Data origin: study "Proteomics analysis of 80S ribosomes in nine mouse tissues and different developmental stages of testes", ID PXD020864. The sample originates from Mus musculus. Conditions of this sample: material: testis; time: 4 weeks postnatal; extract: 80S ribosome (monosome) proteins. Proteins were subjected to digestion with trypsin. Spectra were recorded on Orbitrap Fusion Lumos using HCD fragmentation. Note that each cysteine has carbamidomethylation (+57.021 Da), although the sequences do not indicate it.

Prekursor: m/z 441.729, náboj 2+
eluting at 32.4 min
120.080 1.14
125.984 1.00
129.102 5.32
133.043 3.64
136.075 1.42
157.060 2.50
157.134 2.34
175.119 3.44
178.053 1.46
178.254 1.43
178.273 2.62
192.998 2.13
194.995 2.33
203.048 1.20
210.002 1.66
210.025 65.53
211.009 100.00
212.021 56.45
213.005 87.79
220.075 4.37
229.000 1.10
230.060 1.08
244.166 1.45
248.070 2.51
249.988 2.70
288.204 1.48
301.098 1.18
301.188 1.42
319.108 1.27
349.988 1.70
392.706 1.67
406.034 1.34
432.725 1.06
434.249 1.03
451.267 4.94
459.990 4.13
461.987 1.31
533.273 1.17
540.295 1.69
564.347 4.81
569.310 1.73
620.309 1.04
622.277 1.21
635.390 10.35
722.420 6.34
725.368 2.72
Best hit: CSALYLR (90%)
Modifications: only the fixed ones; Calculated mass: 881.4429 Da; Matched intensity: 12%; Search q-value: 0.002; Protein's organism: Mus musculus; Observed mass: 881.443 Da; Peptide ends: one end was not made by the enzyme; Residues the ladder does not order: none
Fragment matches:
  635.390 y5
  722.420 y6
  451.267 y3
  564.347 y4
  220.075 a2
  133.043 a1
  175.119 y1
  248.070 b2
  288.204 y2
  136.075 immonium Y
  319.108 b3
  301.098 b3-H2O
  230.060 b2-H2O
  432.725 p-H2O(2+)